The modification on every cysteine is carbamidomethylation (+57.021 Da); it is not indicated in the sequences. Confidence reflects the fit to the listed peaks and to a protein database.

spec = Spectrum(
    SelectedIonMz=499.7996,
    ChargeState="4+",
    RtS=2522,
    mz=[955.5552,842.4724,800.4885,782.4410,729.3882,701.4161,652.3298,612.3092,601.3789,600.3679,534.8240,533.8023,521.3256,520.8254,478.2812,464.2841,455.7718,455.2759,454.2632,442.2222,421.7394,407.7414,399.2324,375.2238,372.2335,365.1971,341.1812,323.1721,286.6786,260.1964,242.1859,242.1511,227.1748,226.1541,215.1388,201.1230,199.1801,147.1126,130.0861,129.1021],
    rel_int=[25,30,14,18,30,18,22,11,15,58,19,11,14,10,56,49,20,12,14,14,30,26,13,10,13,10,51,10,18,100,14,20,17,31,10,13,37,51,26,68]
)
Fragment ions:
147.1126	y_1
260.1964	y_2
375.2238	y_3
600.3679	y_5
701.4161	y_6
800.4885	y_7
372.2335	b_3
729.3882	b_6
365.1971	b_6^2
842.4724	b_7
421.7394	b_7^2
955.5552	b_8
478.2812	b_8^2
534.8240	b_9^2
129.1021	y_1-18
130.0861	y_1-17
242.1859	y_2-18
455.7718	y_8-18^2
199.1801	internal-LI-28
201.1230	internal-VT
226.1541	internal-PK
227.1748	internal-LI
242.1511	internal-IQ
341.1812	internal-PKD
454.2632	internal-PKDI
Rank 1: SRKEVELIIQVTPKDIK
Probability correct: 0.99
Calculated monoisotopic mass: 1995.1728 Da
Precursor error: -1.8 ppm
Bonds covered: 11 of 16

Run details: Organism of origin: Homo sapiens. The digesting enzyme was trypsin. MS2 fragmentation method: HCD.